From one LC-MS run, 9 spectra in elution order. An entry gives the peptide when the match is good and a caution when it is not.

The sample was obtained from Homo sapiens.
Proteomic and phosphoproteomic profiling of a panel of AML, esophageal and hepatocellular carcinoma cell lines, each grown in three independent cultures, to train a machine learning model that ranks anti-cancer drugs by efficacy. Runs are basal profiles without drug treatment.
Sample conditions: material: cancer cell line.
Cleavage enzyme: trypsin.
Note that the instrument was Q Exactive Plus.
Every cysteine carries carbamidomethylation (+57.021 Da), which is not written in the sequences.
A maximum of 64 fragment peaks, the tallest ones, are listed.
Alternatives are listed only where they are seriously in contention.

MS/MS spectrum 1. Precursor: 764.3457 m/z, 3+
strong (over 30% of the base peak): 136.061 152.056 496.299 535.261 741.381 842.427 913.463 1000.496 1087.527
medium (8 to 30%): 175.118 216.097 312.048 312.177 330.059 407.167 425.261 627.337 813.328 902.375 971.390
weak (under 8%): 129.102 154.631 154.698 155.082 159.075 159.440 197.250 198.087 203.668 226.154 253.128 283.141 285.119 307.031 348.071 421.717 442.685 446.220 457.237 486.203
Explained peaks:
842.427 → y7+
1087.527 → y10+
1000.496 → y9+
741.381 → y6+
913.463 → y8+
496.299 → y4+
535.261 → b6-H3PO4+
312.177 → y2+
627.337 → y5+
175.118 → y1+
902.375 → b9+
425.261 → y3+
813.328 → b8-H2O+
407.167 → b8-H2O++
216.097 → internal SQ
971.390 → b10-H2O+
486.203 → b10-H2O++
198.087 → internal SQ-H2O
457.237 → y8++
442.685 → b9-H2O++
446.220 → b10-H3PO4++
421.717 → y7++
159.075 → internal GT
Ranking: {"LGTHGS(ph)PTASSQSSATNMAIHR": "85%", "LGT(ph)HGSPTASSQSSATNMAIHR": "10%"}
Localization is not certain.

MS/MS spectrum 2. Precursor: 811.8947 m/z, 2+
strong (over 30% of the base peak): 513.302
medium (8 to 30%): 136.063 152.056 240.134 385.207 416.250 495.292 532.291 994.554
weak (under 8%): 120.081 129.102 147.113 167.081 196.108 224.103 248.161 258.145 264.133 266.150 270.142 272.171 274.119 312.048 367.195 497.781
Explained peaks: -
Ranking: not identified

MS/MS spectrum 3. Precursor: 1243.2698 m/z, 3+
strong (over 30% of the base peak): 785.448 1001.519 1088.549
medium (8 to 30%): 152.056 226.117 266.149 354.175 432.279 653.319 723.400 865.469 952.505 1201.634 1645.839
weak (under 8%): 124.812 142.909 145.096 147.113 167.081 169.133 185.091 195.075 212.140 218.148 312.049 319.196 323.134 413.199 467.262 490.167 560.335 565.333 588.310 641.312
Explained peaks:
785.448 → y7+
1088.549 → y10+
1001.519 → y9+
1201.634 → y11+
952.505 → b11+
354.175 → internal PQQ
1645.839 → y15+
266.149 → internal PPA
865.469 → b10+
226.117 → internal PQ
723.400 → b8+
432.279 → y4+
490.167 → internal PS(ph)PQ
319.196 → y3+
641.312 → internal PVSELD
560.335 → y5+
565.333 → b6+
218.148 → y2+
413.199 → internal PVSE
185.091 → internal SP
167.081 → internal SP-H2O
147.113 → y1+
467.262 → internal PQQL
Ranking: {"LVSPPASAAASSPSSSPS(ph)PQPVSELDLSSEPQQLTAK": "35%", "LVSPPASAAASSPSSS(ph)PSPQPVSELDLSSEPQQLTAK": "30%", "LVSPPASAAASS(ph)PSSSPSPQPVSELDLSSEPQQLTAK": "10%", "LVSPPASAAASSPSS(ph)SPSPQPVSELDLSSEPQQLTAK": "5%", "something else": "20%"}
Localization is not certain.

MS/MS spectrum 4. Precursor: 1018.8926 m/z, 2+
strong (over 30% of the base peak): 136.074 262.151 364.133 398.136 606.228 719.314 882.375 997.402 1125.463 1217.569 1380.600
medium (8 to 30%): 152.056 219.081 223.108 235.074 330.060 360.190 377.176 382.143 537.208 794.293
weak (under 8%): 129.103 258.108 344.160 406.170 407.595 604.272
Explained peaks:
1125.463 → y10-H3PO4+
882.375 → y7-H3PO4+
136.074 → imm Y
262.151 → y2+
997.402 → y8-H3PO4+
719.314 → y6-H3PO4+
398.136 → b3+
606.228 → y5-H3PO4+
235.074 → b2+
537.208 → y4+
377.176 → y3+
Ranking: {"M(ox)SYLTAMGADYLS(ph)CDSR": "99%"}

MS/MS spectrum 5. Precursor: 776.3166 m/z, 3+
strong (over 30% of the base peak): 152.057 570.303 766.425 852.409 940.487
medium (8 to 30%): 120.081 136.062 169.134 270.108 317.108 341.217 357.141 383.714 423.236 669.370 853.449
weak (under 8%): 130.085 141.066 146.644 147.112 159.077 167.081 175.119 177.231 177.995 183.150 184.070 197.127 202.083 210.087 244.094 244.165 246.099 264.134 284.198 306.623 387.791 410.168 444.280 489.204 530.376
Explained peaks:
766.425 → y6+
852.409 → y16-H3PO4++
570.303 → y4+
940.487 → y8+
853.449 → y7+
120.081 → imm F
383.714 → y6++
423.236 → y3+
669.370 → y5+
270.108 → b3-H2O+
169.134 → internal PV-CO
141.066 → b2-H2O+
159.077 → b2+
175.119 → y1+
197.127 → internal PV
Ranking: {"GTEAS(ph)PPQNNS(ph)GSSSPVFTFR": "40%", "GTEAS(ph)PPQNNSGS(ph)SSPVFTFR": "40%", "something else": "20%"}
Localization is not certain.

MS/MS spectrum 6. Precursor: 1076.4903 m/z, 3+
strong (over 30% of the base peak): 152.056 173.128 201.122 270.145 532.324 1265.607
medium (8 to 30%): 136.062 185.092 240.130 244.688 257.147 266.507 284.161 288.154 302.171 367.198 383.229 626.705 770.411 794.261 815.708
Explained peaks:
173.128 → a2+
201.122 → b2+
532.324 → y4+
270.145 → b3-H2O+
302.171 → internal SLT
383.229 → b4-H2O+
288.154 → b3+
284.161 → internal SLT-H2O
Ranking: {"TVSLTPS(ph)PTTQVETPDLVDHDNTS(ph)PLFR": "25%", "TVSLTPSPTTQVET(ph)PDLVDHDNTS(ph)PLFR": "10%", "something else": "65%"}
Localization is not certain.

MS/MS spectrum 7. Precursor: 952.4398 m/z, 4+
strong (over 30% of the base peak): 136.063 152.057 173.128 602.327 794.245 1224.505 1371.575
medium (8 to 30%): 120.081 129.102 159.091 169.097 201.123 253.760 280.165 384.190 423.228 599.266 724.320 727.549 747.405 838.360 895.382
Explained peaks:
173.128 → a2+
1224.505 → y13+
1371.575 → y14+
120.081 → imm F
201.123 → b2+
895.382 → y9+
159.091 → imm W
724.320 → y7+
838.360 → y8+
Ranking: {"SLAPEPVQIT(ph)PPAPSAQQSWAQAFGGSQGNSNSSSSR": "45%", "SLAPEPVQITPPAPS(ph)AQQSWAQAFGGSQGNSNSSSSR": "5%", "SLAPEPVQITPPAPSAQQS(ph)WAQAFGGSQGNSNSSSSR": "5%", "something else": "45%"}
Localization is not certain.

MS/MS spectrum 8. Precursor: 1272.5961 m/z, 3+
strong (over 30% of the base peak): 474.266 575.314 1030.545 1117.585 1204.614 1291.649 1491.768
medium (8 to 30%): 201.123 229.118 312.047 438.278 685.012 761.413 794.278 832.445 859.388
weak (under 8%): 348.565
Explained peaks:
1030.545 → y10+
474.266 → y4+
575.314 → y5+
1491.768 → y15+
1204.614 → y12+
1117.585 → y11+
1291.649 → y13+
761.413 → y7+
859.388 → b9+
229.118 → b2+
832.445 → y8+
201.123 → a2+
Ranking: {"DISAQEGASPASLMAMGTTS(ph)PQLSLSSSPTASVTPTTR": "60%", "DISAQEGASPAS(ph)LMAMGTTSPQLSLSSSPTASVTPTTR": "10%", "DISAQEGASPASLMAMGTT(ph)SPQLSLSSSPTASVTPTTR": "5%", "DISAQEGAS(ph)PASLMAMGTTSPQLSLSSSPTASVTPTTR": "5%", "something else": "20%"}
Localization is not certain.

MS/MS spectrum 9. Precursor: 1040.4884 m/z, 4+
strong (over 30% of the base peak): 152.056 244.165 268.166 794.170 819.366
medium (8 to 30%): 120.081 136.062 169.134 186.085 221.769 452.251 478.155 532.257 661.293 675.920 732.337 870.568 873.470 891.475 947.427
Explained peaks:
819.366 → y7+
244.165 → y2+
268.166 → b3+
661.293 → y5+
947.427 → y8+
532.257 → y4+
732.337 → y6+
452.251 → b5+
120.081 → imm F
Ranking: {"GPLPSPTAGLEESSGQGPSS(ph)PVALLGQVQDFQQSAECQPK": "30%", "GPLPSPTAGLEESSGQGPS(ph)SPVALLGQVQDFQQSAECQPK": "5%", "GPLPSPTAGLEES(ph)SGQGPSSPVALLGQVQDFQQSAECQPK": "5%", "GPLPSPTAGLEESS(ph)GQGPSSPVALLGQVQDFQQSAECQPK": "5%", "something else": "55%"}
Localization is not certain.